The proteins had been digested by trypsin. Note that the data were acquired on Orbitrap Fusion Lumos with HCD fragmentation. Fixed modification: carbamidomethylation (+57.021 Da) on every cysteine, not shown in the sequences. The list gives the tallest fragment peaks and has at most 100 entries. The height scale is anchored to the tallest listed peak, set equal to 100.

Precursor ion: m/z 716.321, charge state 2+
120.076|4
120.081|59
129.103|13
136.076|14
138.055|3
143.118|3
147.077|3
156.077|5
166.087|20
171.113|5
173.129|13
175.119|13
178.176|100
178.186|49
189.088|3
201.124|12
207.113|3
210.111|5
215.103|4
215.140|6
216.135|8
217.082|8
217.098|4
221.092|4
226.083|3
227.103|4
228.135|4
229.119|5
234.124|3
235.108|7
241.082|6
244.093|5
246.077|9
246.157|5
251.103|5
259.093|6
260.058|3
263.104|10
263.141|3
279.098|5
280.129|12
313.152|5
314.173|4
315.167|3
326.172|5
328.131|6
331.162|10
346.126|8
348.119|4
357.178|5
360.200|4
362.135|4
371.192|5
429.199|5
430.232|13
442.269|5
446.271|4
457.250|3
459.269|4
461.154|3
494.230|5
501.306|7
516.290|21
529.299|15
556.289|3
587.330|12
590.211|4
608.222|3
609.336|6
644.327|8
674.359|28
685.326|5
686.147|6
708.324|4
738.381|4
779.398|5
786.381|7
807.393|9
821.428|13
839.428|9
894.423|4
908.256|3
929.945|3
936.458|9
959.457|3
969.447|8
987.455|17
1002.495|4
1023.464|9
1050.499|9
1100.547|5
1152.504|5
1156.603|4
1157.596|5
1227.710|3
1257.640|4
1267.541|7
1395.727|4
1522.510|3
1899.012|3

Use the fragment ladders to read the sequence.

With a charge of 2+, the precursor at m/z 716.321 amounts to 1430.627 Da as a neutral molecule.

We read the b series from the N-terminus, starting from a proton (1.007):
b2 216.135: +215.128 = tentatively K + S, order unknown
b3 331.162: +115.027 = D
b4 430.232: +99.070 = V
b5 529.299: +99.067 = V
b6 644.327: +115.028 = D
b7 807.393: +163.066 = Y
b8 894.423: +87.030 = S
b9 1023.464: +129.041 = E
b10 1152.504: +129.040 = E
Gap from the last b ion to MH+ - H2O: 261.12 = tentatively F + N, order unknown

These singly charged ions give only part of the sequence: (215.128 Da)DVVDYSEE(261.12 Da).

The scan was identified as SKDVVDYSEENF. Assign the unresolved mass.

- SK: calculated 215.127, observed 215.128
- NF: calculated 261.111, observed 261.12
The peptide's calculated mass is 1430.620 Da.

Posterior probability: 0.99
Fragment annotation: 120.081 [imm F], 136.076 [imm Y], 166.087 [y1], 216.135 [b2], 263.104 [y2-NH3], 280.129 [y2], 313.152 [b3-H2O], 314.173 [DVV internal], 331.162 [b3], 346.126 [SEE internal], 429.199 [DVVD internal], 430.232 [b4], 442.269 [KDVV internal], 501.306 [a5], 529.299 [b5], 608.222 [y5-NH3], 644.327 [b6], 779.398 [a7], 807.393 [b7], 894.423 [b8], 1023.464 [b9], 1152.504 [b10]